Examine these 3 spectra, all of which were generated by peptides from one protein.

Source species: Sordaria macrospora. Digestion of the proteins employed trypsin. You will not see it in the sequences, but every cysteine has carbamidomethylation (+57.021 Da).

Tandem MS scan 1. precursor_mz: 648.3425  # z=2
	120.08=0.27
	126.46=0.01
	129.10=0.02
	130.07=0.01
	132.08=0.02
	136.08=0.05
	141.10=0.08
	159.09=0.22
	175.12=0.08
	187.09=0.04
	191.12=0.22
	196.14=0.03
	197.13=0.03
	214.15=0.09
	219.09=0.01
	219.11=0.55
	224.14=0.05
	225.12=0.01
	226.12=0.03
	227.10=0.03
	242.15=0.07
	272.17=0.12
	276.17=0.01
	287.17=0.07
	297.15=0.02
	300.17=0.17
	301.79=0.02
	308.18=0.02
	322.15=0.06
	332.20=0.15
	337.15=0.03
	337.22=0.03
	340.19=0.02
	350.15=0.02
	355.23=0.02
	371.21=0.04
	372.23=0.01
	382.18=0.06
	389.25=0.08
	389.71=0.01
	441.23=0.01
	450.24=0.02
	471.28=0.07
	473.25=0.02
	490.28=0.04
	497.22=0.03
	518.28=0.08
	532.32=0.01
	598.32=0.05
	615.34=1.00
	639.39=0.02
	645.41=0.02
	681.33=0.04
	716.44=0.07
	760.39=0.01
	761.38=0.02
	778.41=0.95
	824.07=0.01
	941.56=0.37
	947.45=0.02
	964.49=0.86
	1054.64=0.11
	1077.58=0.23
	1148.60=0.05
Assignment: FALWYPELTR
Posterior probability: 0.99
Peaks accounted for:
mz,ion
615.34,y5+
778.41,y6+
964.49,y7+
219.11,b2+
120.08,immonium F
1077.58,y8+
191.12,a2+
159.09,immonium W
300.17,internal-LW
332.20,b3+
272.17,internal-LW-CO
518.28,b4+
175.12,y1+
389.25,y3+
322.15,internal-WY-CO
1148.60,y9+
598.32,y5-NH3+
136.08,immonium Y
490.28,a4+
681.33,b5+
371.21,internal-ALW
227.10,internal-PE
308.18,y5++
350.15,internal-WY
340.19,internal-PEL
761.38,y6-NH3+
276.17,y2+
760.39,b6-H2O+
389.71,y6++
372.23,y3-NH3+
441.23,internal-PELT

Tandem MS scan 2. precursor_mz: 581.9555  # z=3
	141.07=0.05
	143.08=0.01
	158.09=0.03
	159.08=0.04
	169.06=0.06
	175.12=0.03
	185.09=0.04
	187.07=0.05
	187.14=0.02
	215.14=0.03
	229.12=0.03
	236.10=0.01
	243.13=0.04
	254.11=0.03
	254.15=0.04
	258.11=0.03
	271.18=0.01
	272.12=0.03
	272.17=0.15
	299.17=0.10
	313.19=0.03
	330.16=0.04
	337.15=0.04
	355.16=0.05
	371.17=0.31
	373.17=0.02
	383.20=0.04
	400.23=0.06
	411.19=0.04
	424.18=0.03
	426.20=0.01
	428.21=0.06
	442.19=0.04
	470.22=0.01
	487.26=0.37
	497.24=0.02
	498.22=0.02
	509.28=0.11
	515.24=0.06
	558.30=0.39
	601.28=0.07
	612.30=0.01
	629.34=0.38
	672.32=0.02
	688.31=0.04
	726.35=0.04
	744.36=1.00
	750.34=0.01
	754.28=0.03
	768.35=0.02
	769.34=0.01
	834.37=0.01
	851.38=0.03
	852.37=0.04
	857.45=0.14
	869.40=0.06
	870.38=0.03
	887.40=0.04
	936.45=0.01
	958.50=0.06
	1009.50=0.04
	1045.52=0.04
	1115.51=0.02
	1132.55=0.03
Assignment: ANLESPSSTIDAASQPR
Posterior probability: 0.99
Peaks accounted for:
mz,ion
744.36,y7+
558.30,y5+
629.34,y6+
487.26,y4+
272.17,y2+
857.45,y8+
299.17,b3+
601.28,internal-PSSTID
400.23,y3+
169.06,b2-NH3+
869.40,b9-H2O+
958.50,y9+
515.24,b5+
428.21,b4+
187.07,internal-DA
141.07,internal-AS-H2O
330.16,internal-LES
1045.52,y10+
411.19,b4-NH3+
383.20,y3-NH3+
243.13,internal-LE
185.09,internal-SP
726.35,y7-H2O+
159.08,internal-AS
229.12,internal-ID
254.11,internal-SPS-H2O
870.38,b9-NH3+
215.14,internal-TI
175.12,y1+
258.11,internal-DAA
1132.55,y11+
272.12,internal-SPS
158.09,a2+
187.14,internal-TI-CO
498.22,b5-NH3+
373.17,internal-PSST
1115.51,b11+
768.35,b8-H2O+
497.24,b5-H2O+
271.18,a3+
769.34,b8-NH3+
612.30,b6+
143.08,internal-AA

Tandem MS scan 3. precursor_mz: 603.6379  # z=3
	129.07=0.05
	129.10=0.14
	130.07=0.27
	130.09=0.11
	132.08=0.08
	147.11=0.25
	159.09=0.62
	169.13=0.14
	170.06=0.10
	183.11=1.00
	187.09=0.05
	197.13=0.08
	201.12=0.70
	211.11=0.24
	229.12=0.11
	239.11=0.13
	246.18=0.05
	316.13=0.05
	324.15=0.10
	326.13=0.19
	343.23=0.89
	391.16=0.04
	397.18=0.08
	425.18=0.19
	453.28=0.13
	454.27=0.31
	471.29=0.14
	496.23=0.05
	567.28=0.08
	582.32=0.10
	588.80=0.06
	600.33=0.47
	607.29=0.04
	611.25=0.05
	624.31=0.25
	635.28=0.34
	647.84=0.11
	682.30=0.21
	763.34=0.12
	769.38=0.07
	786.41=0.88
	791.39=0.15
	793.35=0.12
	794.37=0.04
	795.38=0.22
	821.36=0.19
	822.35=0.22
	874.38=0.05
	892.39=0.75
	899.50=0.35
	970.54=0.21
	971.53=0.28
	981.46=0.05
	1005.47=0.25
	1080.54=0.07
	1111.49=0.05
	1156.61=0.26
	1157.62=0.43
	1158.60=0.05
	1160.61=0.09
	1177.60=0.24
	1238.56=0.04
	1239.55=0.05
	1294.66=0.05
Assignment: EVDATHWALWEQPVK
Posterior probability: 0.99
Peaks accounted for:
mz,ion
343.23,y3+
786.41,y6+
892.39,b8-H2O+
201.12,a2+
159.09,immonium W
600.33,y5+
899.50,y7+
635.28,b6-H2O+
454.27,y4-NH3+
1156.61,y9+
147.11,y1+
1005.47,b9-H2O+
211.11,b2-H2O+
970.54,y8+
326.13,b3-H2O+
425.18,internal-DATH
821.36,b7-H2O+
169.13,internal-PV-CO
129.10,y1-H2O+
471.29,y4+
239.11,internal-TH
453.28,y4-H2O+
229.12,b2+
130.09,y1-NH3+
324.15,internal-HW
582.32,y5-H2O+
197.13,internal-PV
769.38,y6-NH3+
496.23,internal-ATHW
316.13,internal-WE
246.18,y2+

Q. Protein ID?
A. AB hydrolase-1 domain-containing protein (SMACR_06471, A0A8S8ZKK3).

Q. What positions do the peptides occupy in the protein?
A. ANLESPSSTIDAASQPR (51-67), FALWYPELTR (162-171), EVDATHWALWEQPVK (355-369).

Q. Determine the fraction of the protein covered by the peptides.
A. 42 of 389 residues (11%).